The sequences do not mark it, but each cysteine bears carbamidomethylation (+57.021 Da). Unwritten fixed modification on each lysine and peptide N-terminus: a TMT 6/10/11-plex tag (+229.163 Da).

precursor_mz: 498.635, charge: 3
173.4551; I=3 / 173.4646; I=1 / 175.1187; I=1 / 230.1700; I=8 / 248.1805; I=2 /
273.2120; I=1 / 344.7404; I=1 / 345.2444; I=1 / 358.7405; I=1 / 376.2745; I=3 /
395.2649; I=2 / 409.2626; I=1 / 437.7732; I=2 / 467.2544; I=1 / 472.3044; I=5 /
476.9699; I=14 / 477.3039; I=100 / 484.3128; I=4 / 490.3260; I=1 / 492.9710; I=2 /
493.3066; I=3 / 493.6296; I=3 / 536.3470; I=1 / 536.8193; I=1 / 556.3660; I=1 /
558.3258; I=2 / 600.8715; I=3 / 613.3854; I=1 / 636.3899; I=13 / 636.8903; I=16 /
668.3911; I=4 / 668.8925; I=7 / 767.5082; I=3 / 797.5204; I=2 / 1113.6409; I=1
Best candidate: EKTGPM(+15.99)K, probability 0.85
Theoretical neutral mass: 1492.8892 Da; Cleavages seen: 4 of 6; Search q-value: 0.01; Protein match: Fibronectin (FN1, P02751); Location: 1851-1857; Organism: Homo sapiens; Neutral mass: 1492.883 Da; Residues the ladder does not order: E1-K2, P5-M6
Fragment annotation: 477.3039 (b5-H2O++), 230.1700 (intact tag), 493.3066 (p-NH3+++ iso1), 376.2745 (y1), 437.7732 (b4++), 492.9710 (p-NH3+++), 613.3854 (y4-CH4SO), 556.3660 (y3-CH4SO), 358.7405 (b2++), 409.2626 (b3++)

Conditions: The origin of the sample is Homo sapiens. Cleaved with trypsin. Fragmentation was carried out by HCD, with Orbitrap Fusion as the instrument.